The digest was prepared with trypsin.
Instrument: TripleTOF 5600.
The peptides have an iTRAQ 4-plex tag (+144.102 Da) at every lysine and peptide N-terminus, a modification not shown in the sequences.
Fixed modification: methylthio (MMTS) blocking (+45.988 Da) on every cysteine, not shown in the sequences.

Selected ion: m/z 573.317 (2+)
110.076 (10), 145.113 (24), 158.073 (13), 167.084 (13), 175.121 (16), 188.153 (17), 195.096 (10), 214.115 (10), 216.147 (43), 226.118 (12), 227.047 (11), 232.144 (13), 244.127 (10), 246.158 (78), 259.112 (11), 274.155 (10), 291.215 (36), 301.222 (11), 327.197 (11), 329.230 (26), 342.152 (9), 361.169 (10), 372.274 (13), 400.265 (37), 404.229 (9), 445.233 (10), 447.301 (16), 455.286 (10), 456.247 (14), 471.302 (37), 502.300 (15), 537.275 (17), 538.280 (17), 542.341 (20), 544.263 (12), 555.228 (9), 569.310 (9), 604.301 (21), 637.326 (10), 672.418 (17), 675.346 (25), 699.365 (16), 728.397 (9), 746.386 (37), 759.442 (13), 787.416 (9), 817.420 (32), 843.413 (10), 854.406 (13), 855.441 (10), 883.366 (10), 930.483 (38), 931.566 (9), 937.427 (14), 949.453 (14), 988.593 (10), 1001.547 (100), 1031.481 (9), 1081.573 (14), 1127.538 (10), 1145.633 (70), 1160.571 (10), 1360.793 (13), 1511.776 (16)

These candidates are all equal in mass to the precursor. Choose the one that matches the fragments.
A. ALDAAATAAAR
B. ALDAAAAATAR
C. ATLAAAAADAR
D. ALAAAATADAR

Final answer: D, ALAAAATADAR. b and y ion matches: 6 for A, 7 for B, 4 for C and 12 for D.

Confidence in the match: 99%
What each peak is: 246.16 [y2]; 1145.63 [precursor]; 216.15 [b1]; 930.48 [y10]; 400.27 [b3]; 746.39 [y8]; 471.30 [b4]; 817.42 [y9]; 329.23 [b2]; 675.35 [y7]; 604.30 [y6]; 542.34 [b5]; 188.15 [a1]; 175.12 [y1]; 372.27 [a3]; 226.12 [int. AAT-H2O]; 244.13 [int. AAT]